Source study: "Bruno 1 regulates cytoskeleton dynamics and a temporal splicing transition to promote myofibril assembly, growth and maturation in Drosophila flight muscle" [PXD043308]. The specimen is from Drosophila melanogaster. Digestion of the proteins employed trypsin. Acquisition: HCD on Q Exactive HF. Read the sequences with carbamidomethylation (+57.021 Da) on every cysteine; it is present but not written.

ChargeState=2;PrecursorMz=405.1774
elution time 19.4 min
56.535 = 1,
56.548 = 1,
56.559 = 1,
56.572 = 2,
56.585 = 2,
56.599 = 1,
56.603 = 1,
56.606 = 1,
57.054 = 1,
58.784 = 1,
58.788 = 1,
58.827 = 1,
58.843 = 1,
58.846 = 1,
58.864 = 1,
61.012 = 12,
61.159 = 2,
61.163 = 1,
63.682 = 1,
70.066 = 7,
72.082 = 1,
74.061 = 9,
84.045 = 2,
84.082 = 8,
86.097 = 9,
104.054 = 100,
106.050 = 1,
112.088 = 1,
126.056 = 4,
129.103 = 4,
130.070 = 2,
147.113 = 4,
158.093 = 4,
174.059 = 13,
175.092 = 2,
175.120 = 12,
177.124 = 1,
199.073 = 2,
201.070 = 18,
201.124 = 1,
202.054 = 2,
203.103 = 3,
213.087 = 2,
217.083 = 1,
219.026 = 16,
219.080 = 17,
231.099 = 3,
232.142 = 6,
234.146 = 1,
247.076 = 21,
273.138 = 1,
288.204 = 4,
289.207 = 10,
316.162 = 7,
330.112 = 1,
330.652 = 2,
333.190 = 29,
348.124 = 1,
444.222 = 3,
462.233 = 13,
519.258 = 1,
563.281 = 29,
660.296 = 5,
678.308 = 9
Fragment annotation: 104.054 imm. M, 563.281 y5, 333.190 y3, 247.076 b2, 219.080 a2, 462.233 y4, 175.120 y1, 74.061 imm. T, 678.308 y6, 316.162 y3-NH3, 232.142 y2, 660.296 y6-H2O, 158.093 y1-NH3, 203.103 internal TE-CO, 444.222 y4-H2O, 231.099 internal TE, 330.652 y6-H2O(2+), 84.045 imm. E-H2O, 199.073 internal DT-H2O, 213.087 internal TE-H2O, 348.124 b3, 273.138 y5-H2O(2+), 112.088 imm. R-NH3, 330.112 b3-H2O, 217.083 internal DT
Leading candidate: MDTETGR
Certainty: confident
Other possibilities: nothing close
Modified residues: none
Formula: C30H52N10O14S
Monoisotopic mass: 808.3385 Da
Mass error: +2.1 ppm
Intensity explained: 66%
Bond coverage: 6 of 6
Neutral mass: 808.340 Da
Residues whose order the peaks leave open: none